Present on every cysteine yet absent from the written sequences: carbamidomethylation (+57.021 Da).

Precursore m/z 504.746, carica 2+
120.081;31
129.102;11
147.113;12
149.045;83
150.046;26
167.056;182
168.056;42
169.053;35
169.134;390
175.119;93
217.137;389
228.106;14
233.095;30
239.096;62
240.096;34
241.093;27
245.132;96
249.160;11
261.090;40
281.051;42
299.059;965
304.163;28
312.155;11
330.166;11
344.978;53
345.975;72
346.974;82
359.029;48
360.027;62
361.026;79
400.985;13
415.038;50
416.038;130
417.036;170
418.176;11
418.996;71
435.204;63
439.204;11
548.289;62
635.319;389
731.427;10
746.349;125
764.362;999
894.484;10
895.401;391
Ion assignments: 175.12: y1 +R | 304.16: y2 +E | 435.20: y3 +M | 548.29: y4 +L | 635.32: y5 +S | 764.36: y6 +E | 895.40: y7 +M | 245.13: b2 +LM | 418.18: y3-NH3 | 746.35: y6-H2O | 439.20: y7-H2O²⁺ | 217.14: a2 | 233.10: int. ME-CO | 261.09: int. ME | 312.16: int. ESL-H2O | 330.17: int. ESL
Possible peptides:
  LMESLMER 99%
Chemical formula: C41H73N11O14S2; Calculated mass: 1007.4780 Da; Matched intensity: 49%; Bond coverage: 7 of 7; Precursor neutral mass: 1007.477 Da; Order taken from the database: none

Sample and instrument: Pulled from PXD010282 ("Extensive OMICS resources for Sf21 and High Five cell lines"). Organisms in this study: Spodoptera frugiperda and Trichoplusia ni. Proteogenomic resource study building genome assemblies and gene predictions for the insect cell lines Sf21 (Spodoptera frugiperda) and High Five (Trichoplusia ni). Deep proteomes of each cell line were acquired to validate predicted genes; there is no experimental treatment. The sample: strain: High Five; material: cells; extract: tryptic peptides, high pH reversed-phase prefractionated; method: MaxQuant Andromeda peak list, HCD FTMS. enzyme=trypsin. These are deconvoluted peaks, so an ion of higher charge, the precursor included, can appear at its 1+ m/z.